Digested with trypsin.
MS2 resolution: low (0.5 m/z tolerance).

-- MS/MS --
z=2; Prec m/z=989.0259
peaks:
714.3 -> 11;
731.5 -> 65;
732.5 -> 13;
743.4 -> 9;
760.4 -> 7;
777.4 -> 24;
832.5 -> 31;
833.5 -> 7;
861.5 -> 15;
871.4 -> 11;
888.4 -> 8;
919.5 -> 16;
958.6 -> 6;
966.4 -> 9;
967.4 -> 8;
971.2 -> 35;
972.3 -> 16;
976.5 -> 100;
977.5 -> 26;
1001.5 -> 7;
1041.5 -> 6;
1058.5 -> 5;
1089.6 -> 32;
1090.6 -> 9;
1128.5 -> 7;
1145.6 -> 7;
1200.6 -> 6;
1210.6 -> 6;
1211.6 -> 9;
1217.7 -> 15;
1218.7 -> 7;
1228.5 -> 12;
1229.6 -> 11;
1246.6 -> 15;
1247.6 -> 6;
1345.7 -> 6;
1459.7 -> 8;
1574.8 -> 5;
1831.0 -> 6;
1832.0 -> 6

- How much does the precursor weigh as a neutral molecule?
  Computed: 1976.037 Da. Method: (m/z − 1.00728) × 2.

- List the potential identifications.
  GVVFDNQQIGSTPQFLVK (very high)

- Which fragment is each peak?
  731.5 (y6) | 732.5 (y6 isotope) | 743.4 (b7-NH3) | 760.4 (b7) | 832.5 (y7) | 833.5 (y7 isotope) | 861.5 (y15^2) | 871.4 (b8-NH3) | 888.4 (b8) | 919.5 (y8) | 958.6 (y9-H2O) | 976.5 (y9) | 977.5 (y9 isotope) | 1001.5 (b9) | 1041.5 (b10-NH3) | 1058.5 (b10) | 1089.6 (y10) | 1090.6 (y10 isotope) | 1128.5 (b11-NH3) | 1145.6 (b11) | 1200.6 (y11-NH3) | 1217.7 (y11) | 1228.5 (b12-H2O) | 1246.6 (b12) | 1247.6 (b12 isotope) | 1345.7 (y12) | 1459.7 (y13) | 1574.8 (y14) | 1831.0 (b17) | 1832.0 (b17 isotope)